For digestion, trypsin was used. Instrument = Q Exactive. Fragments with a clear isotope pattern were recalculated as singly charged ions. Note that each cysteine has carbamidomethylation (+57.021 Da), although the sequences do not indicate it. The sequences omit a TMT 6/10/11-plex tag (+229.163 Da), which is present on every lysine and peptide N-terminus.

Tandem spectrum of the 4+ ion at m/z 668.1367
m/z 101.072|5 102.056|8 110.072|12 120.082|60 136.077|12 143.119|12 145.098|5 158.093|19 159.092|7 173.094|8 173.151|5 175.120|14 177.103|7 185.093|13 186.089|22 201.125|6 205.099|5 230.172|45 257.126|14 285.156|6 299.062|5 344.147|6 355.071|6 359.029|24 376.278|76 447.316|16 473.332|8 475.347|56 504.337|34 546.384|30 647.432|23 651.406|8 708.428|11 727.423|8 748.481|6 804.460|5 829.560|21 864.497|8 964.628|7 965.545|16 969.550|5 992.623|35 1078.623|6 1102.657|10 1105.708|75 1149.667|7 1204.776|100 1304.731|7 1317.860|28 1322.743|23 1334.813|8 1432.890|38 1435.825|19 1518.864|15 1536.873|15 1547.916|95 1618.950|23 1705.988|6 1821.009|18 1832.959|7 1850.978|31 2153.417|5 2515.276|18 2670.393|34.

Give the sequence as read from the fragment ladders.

Precursor m/z = 668.1367, charge = 4+, neutral mass = 2668.518 Da.

Starting from water plus a proton (19.018), the y series reads from the C-terminus:
y1 376.278: +357.260 = K(+229.16)
y2 475.347: +99.069 = V
y3 546.384: +71.037 = A
y4 647.432: +101.048 = T
y5 748.481: +101.049 = T
Going from the last y ion to the whole peptide (MH+): 1921.04 = an unassigned stretch

b ladder from the N-terminus, baseline proton = 1.007:
b 829.560: +828.553 = an unassigned stretch
b 992.623: +163.063 = Y
b 1105.708: +113.085 = L/I
b 1204.776: +99.068 = V
b 1317.860: +113.084 = L/I
b 1432.890: +115.030 = D
b 1547.916: +115.026 = D
b 1618.950: +71.034 = A
b 1705.988: +87.038 = S
b 1821.009: +115.021 = D

b 1821.009 plus y 748.481 differs from the neutral mass plus two protons by 101.04 = T

Putting the steps together: [828.553]YLVLDDASDTTTAVK. This is not a full sequence. Leu and Ile weigh the same, so both are written L.

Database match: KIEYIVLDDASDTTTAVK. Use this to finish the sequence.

(tmt)-K(tmt)IE weighs 828.547, for the gap of 828.553.
The peptide's calculated mass is 2668.514 Da.

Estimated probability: 99%
Annotated peaks:
| m/z | ion |
|---|---|
| 376.278 | y1+ |
| 475.347 | y2+ |
| 546.384 | y3+ |
| 647.432 | y4+ |
| 748.481 | y5+ |
| 829.560 | b3+ |
| 992.623 | b4+ |
| 1105.708 | b5+ |
| 1204.776 | b6+ |
| 1317.860 | b7+ |
| 1432.890 | b8+ |
| 1547.916 | b9+ |
| 1618.950 | b10+ |
| 1705.988 | b11+ |
| 1821.009 | b12+ |
| 708.428 | b8-NH3++ |
| 964.628 | a4+ |
| 145.098 | int. TA-CO |
| 173.094 | int. TA |
| 344.147 | int. LDD |
| 102.056 | Imm-E |
| 136.077 | Imm-Y |
| 230.172 | whole tag |